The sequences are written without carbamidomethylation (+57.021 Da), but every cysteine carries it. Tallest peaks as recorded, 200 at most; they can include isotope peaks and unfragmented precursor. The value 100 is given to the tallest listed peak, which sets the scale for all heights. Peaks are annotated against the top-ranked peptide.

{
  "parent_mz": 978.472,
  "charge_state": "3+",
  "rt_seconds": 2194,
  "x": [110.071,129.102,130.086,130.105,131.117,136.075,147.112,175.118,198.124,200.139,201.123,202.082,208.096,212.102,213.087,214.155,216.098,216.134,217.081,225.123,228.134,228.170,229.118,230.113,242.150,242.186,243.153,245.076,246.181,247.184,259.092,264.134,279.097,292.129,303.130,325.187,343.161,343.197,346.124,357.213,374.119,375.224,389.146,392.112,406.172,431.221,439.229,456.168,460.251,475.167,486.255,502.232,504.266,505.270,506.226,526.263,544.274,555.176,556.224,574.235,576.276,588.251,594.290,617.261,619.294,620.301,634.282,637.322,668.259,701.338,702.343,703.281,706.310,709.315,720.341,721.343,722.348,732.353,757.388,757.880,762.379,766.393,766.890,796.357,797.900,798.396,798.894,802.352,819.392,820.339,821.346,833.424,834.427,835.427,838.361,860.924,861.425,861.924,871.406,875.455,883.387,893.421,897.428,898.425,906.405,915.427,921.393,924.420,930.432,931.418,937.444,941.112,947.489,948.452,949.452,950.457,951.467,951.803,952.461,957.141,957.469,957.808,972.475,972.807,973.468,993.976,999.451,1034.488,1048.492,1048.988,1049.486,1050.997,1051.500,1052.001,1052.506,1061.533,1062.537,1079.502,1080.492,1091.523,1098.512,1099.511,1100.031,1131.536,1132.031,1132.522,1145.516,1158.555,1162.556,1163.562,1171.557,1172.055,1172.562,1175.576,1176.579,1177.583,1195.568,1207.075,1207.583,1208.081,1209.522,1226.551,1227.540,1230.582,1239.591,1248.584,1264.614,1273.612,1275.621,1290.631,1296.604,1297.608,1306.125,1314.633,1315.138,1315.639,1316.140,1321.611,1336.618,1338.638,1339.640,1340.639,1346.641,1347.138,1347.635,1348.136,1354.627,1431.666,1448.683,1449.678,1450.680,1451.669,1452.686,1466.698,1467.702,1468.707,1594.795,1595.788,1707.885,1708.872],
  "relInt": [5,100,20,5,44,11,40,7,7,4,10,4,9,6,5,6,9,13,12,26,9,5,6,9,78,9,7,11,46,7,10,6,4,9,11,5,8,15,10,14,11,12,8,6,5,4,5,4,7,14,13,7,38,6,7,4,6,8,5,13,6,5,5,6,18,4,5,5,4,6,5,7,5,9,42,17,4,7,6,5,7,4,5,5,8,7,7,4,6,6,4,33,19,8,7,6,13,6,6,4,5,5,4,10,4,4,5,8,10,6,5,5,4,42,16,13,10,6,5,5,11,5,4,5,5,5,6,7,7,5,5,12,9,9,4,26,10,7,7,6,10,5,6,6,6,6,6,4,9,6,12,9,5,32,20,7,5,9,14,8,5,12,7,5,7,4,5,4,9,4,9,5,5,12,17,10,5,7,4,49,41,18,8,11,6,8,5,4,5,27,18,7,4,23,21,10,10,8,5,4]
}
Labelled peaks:
  129.102 y1-H2O
  130.086 y1-NH3
  130.105 y1-H2O 13C
  136.075 imm(Y)
  147.112 y1
  198.124 internal-SK-H2O
  200.139 internal-NL-CO
  201.123 internal-LD-CO
  202.082 internal-NS
  212.102 internal-QT-H2O
  214.155 a2
  216.098 internal-TN
  216.134 internal-SK
  217.081 internal-TD
  225.123 b2-NH3
  228.134 internal-NL
  228.170 y2-H2O
  229.118 internal-LD
  230.113 internal-QT
  242.150 b2
  242.186 internal-LK
  243.153 b2 13C
  245.076 internal-DE
  246.181 y2
  247.184 y2 13C
  259.092 internal-EE
  264.134 internal-QY-CO
  279.097 internal-YD
  292.129 internal-QY
  303.130 internal-TNS
  325.187 b3-H2O
  343.161 internal-NLD
  343.197 b3
  346.124 internal-TDE
  357.213 y3-H2O
  374.119 internal-DEE
  375.224 y3
  392.112 internal-DEM(ox)
  406.172 internal-QYN
  431.221 internal-TNSK
  439.229 b4-H2O
  475.167 internal-TDEE
  486.255 y4-H2O
  504.266 y4
  505.270 y4 13C
  506.226 internal-YNLD
  526.263 b5-H2O
  544.274 b5
  555.176 internal-YDEM(ox)
  619.294 y5
  620.301 y5 13C
  720.341 y6
  721.343 y6 13C
  722.348 y6 13C2
  797.900 y13++
  798.396 y13++ 13C
  798.894 y13++ 13C2
  833.424 y7
  834.427 y7 13C
  835.427 y7 13C2
  871.406 b14-NH3++
  930.432 y8-H2O
  931.418 y8-NH3
  948.452 y8
  949.452 y8 13C
  950.457 y8 13C2
  951.467 y8 13C3
  957.141 p-CH4SO+++
  957.469 p-CH4SO+++ 13C
  957.808 p-CH4SO+++ 13C2
  972.475 p-H2O+++
  972.807 p-H2O+++ 13C
  1050.997 b17++
  1051.500 a9
  1052.506 a9 13C
  1061.533 y9
  1062.537 y9 13C
  1079.502 b9
  1131.536 y18++
  1132.031 y18++ 13C
  1158.555 y10-NH3
  1175.576 y10
  1176.579 y10 13C
  1177.583 y10 13C2
  1195.568 y19++
  1207.075 b20-NH3++
  1207.583 b20-NH3++ 13C
  1208.081 b20-NH3++ 13C2
  1230.582 y20-NH3++
  1275.621 b11-CH4SO
  1314.633 y22-CH4SO++
  1315.138 y22-CH4SO++ 13C
  1315.639 y22-CH4SO++ 13C2
  1316.140 y22-CH4SO++ 13C3
  1321.611 b11-H2O
  1338.638 y11
  1339.640 y11 13C
  1340.639 y11 13C2
  1346.641 y22++
  1347.138 y22++ 13C
  1347.635 y22++ 13C2
  1348.136 y22++ 13C3
  1448.683 y12-H2O
  1466.698 y12
  1467.702 y12 13C
  1468.707 y12 13C2
  1594.795 y13
  1595.788 y13 13C
  1707.885 y14
Hits:
  IQTNSKYDEM(ox)LKQYNLDITDEEVK, 99%
Modifications: oxidation on M10
Elemental formula: C126H201N31O47S
Monoisotopic mass: 2932.4012 Da
Measured neutral mass: 2932.394 Da

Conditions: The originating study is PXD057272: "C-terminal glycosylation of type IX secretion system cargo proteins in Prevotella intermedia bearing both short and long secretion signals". organism=Prevotella intermedia ATCC 25611 = DSM 20706. Sample conditions: strain: ATCC 25611; medium: brain-heart infusion and tryptic soy broth with hemin, vitamin K and cysteine; time: 24 h growth. The sample was digested using trypsin. MS used: Orbitrap Fusion Lumos.